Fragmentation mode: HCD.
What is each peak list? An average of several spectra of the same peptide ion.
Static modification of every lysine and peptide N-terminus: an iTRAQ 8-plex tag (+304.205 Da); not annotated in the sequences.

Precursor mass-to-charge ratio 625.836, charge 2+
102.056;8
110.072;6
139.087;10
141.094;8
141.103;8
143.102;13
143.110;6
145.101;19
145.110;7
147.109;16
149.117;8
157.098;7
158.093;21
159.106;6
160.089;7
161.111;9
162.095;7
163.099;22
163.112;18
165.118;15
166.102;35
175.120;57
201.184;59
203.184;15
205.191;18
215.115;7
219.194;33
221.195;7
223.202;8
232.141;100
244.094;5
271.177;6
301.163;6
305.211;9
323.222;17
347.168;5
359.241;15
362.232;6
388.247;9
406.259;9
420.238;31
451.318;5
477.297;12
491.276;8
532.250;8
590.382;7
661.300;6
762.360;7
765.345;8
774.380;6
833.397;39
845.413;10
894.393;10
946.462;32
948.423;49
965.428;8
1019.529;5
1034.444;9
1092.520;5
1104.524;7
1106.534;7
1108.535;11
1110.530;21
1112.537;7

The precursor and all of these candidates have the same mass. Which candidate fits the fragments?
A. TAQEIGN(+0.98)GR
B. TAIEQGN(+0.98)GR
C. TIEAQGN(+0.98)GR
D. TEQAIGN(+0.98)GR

Choice B (TAIEQGN(+0.98)GR).

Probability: 99%
Identified fragments: imm(E) at 102.056 | y1-NH3 at 158.093 | y1 at 175.120 | y2-NH3 at 215.115 | y2 at 232.141 | cleaved tag at 305.211 | y3 at 347.168 | b1 at 406.259 | b2 at 477.297 | y5 at 532.250 | b3 at 590.382 | y6 at 661.300 | y7 at 774.380 | y8 at 845.413 | b7 at 1019.529